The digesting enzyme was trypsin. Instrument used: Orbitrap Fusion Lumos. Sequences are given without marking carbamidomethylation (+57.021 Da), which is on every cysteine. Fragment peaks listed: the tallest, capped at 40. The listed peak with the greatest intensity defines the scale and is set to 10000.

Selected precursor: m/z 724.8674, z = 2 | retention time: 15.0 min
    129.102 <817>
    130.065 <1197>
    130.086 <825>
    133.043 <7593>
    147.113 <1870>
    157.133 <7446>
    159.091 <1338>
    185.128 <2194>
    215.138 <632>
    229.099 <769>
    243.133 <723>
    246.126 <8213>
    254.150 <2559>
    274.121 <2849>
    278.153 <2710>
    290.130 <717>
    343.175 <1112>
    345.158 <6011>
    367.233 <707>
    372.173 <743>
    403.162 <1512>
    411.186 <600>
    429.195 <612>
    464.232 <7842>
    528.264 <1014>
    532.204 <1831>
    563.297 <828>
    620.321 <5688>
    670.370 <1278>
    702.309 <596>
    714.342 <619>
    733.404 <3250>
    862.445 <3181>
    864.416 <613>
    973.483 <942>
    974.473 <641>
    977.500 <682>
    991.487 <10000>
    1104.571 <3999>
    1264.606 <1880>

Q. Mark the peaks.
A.
  991.487 y(8)
  246.126 IC-CO internal
  464.232 y(3)
  133.043 C(cam) immonium
  157.133 a(2)
  345.158 b(3)
  620.321 y(5)
  1104.571 y(9)
  733.404 y(6)
  862.445 y(7)
  274.121 IC internal
  278.153 y(2)
  185.128 b(2)
  1264.606 y(10)
  147.113 y(1)
  532.204 CIEE internal
  403.162 CIE internal
  159.091 W immonium
  343.175 GVW internal
  973.483 y(8)-H2O
  563.297 y(4)
  130.086 y(1)-NH3
  129.102 y(1)-H2O
  372.173 IEE internal
  243.133 IE internal
  215.138 IE-CO internal
  429.195 EEIG internal

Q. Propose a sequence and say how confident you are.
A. AICIEEIGVWMK
How sure: 0.99

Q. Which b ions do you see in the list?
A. b2 and b3.

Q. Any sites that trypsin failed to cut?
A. Missed cleavages: none.